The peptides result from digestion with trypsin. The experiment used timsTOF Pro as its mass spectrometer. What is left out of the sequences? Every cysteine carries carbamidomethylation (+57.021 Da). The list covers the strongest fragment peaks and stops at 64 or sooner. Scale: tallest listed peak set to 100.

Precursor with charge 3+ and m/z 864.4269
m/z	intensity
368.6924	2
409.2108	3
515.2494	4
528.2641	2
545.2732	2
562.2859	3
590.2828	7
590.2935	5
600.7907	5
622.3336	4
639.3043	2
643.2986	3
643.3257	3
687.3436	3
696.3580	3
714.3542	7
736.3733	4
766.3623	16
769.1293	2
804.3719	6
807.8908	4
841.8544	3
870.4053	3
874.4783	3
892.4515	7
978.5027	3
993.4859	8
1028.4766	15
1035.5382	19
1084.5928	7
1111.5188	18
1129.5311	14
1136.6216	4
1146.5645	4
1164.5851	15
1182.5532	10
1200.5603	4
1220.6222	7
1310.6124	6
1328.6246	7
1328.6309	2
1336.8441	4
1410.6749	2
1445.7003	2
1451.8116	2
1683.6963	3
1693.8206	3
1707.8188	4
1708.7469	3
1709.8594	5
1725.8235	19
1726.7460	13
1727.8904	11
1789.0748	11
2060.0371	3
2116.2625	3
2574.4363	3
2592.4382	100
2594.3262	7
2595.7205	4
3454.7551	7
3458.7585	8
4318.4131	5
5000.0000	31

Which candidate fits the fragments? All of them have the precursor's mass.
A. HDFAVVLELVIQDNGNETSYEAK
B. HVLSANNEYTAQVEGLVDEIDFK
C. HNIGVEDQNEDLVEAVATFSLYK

B, that is, HVLSANNEYTAQVEGLVDEIDFK.

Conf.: 99%
Assignments: 1035.5382 (y9), 1111.5188 (b10-H2O), 766.3623 (y6), 1164.5851 (y10), 1028.4766 (b9), 1129.5311 (b10), 1182.5532 (b11-H2O), 1328.6246 (b12), 714.3542 (b13++), 1310.6124 (b12-H2O), 600.7907 (b11++), 1709.8594 (y15-NH3), 1200.5603 (b11), 736.3733 (b7), 622.3336 (b6), 1146.5645 (y10-H2O), 978.5027 (y8), 687.3436 (y12-H2O++), 696.3580 (y12++), 409.2108 (y3), 1410.6749 (b13-NH3), 1445.7003 (y13-NH3), 368.6924 (b7++)